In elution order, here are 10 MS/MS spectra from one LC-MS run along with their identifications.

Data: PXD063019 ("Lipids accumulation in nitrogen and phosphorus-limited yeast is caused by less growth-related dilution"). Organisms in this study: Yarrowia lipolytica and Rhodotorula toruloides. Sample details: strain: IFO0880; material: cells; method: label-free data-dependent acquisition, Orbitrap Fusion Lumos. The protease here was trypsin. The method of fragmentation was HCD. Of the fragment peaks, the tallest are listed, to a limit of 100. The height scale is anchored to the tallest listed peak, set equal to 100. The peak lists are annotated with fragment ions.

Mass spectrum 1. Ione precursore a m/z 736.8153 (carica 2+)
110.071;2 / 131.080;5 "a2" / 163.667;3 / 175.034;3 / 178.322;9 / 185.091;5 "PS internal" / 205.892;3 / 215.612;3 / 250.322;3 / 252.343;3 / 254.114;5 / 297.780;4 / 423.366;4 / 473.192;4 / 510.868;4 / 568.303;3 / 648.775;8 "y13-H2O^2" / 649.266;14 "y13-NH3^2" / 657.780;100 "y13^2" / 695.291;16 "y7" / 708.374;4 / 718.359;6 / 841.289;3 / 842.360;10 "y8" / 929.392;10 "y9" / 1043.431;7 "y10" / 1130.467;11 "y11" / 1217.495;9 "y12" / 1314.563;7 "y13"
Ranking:
* SAPSSNSFGSSSSDR: very high
Explained intensity: 76% | Protein: BY PROTMAP: gi|472585934|gb|EMS23476.1| CigA protein [Rhodosporidium toruloides NP11] gi|647395668|emb|CDR37273.1| RHTO0S02e12838g1_1 [Rhodosporidium toruloides] (FGENESH: predicted gene_5.133, A0A0K3CDQ0) | Location: 44-58 | Measured neutral mass: 1471.616 Da

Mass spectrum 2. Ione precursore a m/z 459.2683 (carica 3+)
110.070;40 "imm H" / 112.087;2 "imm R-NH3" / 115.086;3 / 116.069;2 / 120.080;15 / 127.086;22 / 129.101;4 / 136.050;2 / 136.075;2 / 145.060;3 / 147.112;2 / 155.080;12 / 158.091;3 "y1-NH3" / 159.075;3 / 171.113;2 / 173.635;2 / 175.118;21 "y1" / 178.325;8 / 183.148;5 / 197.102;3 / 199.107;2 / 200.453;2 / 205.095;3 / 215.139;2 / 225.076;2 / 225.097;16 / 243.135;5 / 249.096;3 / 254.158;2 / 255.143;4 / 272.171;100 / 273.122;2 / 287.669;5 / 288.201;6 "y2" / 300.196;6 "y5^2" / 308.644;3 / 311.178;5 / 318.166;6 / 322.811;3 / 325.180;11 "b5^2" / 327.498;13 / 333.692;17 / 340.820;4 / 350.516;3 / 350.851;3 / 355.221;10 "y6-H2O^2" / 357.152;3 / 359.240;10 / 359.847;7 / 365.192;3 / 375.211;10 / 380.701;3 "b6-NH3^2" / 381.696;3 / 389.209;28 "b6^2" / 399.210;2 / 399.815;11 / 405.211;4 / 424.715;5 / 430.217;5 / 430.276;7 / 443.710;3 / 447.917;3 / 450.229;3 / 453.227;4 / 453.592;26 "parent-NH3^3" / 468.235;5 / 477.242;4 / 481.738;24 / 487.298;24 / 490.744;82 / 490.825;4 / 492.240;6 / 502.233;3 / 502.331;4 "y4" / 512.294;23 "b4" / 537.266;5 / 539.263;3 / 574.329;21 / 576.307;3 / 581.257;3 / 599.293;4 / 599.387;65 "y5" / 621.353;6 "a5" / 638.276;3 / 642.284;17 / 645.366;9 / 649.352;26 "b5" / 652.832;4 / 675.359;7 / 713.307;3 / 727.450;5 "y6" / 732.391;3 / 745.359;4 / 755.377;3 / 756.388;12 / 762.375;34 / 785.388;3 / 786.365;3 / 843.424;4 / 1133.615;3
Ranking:
* RNIQHQPTIIR: very high
Explained intensity: 29% | Measured neutral mass: 1374.783 Da

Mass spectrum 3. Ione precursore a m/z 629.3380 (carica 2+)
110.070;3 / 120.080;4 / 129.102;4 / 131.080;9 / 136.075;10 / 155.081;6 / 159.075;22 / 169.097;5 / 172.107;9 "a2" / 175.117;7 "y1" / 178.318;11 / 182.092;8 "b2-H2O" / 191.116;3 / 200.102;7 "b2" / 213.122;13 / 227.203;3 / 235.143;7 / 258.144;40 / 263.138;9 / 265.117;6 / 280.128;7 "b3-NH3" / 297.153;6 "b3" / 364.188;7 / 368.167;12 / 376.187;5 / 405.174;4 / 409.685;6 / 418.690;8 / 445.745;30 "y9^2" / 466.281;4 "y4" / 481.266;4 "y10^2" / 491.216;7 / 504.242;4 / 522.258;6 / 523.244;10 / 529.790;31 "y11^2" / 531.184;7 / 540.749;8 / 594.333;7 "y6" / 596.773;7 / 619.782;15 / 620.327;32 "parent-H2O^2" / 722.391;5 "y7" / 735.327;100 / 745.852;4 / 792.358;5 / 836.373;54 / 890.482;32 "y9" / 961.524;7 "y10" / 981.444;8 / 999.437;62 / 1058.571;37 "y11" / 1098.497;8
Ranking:
* QAPAPAQAGPPPR: very high
Explained intensity: 32% | Measured neutral mass: 1256.661 Da

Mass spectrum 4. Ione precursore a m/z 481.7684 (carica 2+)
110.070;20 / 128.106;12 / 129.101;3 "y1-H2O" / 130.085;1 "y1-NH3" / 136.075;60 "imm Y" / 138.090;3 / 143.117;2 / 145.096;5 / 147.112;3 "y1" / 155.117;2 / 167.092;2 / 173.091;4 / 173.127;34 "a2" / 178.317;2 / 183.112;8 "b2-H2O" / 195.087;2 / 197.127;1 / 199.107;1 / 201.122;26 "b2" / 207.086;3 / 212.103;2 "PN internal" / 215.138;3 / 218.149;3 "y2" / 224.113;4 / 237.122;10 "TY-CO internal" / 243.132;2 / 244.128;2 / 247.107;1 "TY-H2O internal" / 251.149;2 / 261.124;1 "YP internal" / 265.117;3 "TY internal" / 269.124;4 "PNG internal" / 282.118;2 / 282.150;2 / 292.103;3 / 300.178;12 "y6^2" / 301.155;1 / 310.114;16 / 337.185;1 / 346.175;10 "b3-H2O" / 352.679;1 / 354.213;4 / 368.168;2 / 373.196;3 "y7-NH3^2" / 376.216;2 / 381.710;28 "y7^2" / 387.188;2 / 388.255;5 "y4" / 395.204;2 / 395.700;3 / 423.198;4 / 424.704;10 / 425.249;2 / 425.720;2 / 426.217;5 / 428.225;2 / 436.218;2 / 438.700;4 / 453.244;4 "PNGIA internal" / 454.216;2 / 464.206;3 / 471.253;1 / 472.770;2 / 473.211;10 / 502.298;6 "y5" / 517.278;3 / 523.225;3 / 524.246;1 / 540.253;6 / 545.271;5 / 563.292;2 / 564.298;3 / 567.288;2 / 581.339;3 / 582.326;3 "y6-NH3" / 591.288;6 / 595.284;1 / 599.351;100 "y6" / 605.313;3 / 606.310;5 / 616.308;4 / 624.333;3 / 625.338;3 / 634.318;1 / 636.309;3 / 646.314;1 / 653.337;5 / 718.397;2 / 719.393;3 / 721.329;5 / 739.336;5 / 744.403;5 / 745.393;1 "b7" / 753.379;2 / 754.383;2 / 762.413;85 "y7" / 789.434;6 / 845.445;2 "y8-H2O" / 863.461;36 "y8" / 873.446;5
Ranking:
* VTYPNGIAK: very high
Explained intensity: 64% | Measured neutral mass: 961.522 Da
Likely co-fragmented peptide: TAALLESEK, charge 2, m/z 481.26; its peaks: 173.091 b2, 244.128 b3, 605.313 y5, 718.397 y6, 789.434 y7

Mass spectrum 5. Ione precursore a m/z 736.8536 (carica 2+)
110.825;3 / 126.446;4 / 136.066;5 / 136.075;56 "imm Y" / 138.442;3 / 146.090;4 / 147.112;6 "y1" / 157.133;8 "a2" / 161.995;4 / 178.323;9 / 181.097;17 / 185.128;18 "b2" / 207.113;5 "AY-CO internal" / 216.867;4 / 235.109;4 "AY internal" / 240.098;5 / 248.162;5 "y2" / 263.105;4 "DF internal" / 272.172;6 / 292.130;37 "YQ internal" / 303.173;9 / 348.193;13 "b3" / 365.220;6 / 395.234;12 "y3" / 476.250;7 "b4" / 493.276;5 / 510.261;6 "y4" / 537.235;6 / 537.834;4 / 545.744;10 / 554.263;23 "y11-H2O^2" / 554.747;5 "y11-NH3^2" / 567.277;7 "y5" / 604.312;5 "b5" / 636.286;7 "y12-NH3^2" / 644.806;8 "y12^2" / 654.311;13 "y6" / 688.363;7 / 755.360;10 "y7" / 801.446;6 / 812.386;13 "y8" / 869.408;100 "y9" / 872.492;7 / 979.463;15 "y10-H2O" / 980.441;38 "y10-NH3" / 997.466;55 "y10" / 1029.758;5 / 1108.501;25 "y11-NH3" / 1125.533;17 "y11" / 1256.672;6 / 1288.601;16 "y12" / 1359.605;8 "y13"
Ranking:
* LAYQQGGTSGDFTK: very high
Explained intensity: 80% | Measured neutral mass: 1471.693 Da

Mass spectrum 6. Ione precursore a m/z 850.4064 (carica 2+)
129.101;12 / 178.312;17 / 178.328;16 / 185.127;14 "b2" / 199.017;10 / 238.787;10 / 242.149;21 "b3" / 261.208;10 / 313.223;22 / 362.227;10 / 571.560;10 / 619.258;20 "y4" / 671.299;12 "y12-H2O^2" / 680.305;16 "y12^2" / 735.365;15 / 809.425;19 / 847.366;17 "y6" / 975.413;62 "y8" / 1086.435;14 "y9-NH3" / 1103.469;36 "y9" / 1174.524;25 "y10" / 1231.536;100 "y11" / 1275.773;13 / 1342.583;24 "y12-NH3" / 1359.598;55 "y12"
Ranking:
* IAGVQGAQGAVEC[Nethylmaleimide]ESR: very high
Explained intensity: 72% | Measured neutral mass: 1698.798 Da

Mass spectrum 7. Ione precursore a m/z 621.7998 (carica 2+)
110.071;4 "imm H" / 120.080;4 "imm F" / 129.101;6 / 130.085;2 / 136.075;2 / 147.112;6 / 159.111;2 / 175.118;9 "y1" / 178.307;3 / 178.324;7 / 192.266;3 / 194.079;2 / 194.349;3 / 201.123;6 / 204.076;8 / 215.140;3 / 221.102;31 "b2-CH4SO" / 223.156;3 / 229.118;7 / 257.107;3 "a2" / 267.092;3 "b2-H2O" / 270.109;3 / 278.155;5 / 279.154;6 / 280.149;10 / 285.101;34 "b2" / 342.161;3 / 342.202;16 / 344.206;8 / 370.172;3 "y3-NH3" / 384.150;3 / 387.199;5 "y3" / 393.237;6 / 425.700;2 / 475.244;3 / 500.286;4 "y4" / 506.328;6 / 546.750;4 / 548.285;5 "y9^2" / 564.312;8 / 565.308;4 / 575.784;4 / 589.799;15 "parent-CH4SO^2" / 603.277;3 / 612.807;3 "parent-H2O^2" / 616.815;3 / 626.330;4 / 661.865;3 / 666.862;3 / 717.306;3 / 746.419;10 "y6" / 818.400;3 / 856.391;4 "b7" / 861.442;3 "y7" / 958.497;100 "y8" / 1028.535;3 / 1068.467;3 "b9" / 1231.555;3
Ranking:
* M[Oxidation]HPDFVLPDR: very high
Explained intensity: 57% | Measured neutral mass: 1241.585 Da

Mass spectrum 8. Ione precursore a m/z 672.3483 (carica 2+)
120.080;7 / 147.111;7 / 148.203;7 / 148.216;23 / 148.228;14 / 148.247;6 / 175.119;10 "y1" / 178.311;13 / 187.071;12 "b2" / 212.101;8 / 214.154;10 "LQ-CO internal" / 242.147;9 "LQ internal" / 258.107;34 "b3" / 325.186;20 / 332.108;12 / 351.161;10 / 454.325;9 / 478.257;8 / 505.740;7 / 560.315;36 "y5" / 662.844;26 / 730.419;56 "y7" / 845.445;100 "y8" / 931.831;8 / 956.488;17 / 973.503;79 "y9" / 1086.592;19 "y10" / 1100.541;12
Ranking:
* EGALQDGINSAIR: very high
Explained intensity: 63% | Protein: BY PROTMAP: gi|472580420|gb|EMS18224.1| inositol/phosphatidylinositol phosphatase [Rhodosporidium toruloides NP11] gi|647403672|emb|CDR49756.1| RHTO0S32e00188g1_1 [Rhodosporidium toruloides] (FGENESH: predicted gene_16.26, A0A0K3CND0) | Location: 486-498 | Measured neutral mass: 1342.682 Da

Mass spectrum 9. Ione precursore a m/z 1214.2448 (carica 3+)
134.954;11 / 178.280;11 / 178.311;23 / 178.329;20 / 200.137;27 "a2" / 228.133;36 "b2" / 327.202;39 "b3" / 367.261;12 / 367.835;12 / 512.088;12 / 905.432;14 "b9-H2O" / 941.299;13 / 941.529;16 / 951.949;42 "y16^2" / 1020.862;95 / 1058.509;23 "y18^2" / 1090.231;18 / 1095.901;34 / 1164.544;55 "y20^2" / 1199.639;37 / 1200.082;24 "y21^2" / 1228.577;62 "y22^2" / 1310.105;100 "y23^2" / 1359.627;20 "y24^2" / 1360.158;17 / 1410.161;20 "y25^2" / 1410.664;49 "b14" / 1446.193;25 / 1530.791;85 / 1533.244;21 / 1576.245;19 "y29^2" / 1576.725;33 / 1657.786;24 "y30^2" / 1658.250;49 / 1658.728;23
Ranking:
* NLVYSSSATVYGAPDNVPISESSPLRPESC[Nethylmaleimide]YGR: high
Explained intensity: 49% | Protein: UDP-glucose 4-epimerase (FGENESH: predicted gene_1.533, A0A0K3C7N3) | Location: 142-174 | Measured neutral mass: 3639.713 Da

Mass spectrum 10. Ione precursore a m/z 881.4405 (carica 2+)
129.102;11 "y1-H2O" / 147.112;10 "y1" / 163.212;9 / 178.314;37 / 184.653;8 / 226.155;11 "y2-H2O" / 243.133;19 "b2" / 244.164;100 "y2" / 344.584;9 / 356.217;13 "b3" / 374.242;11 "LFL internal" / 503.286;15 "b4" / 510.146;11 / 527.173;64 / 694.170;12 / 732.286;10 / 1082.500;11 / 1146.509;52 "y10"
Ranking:
* LELFLPDDYPM[Oxidation]APPK: high
Explained intensity: 58% | Measured neutral mass: 1760.866 Da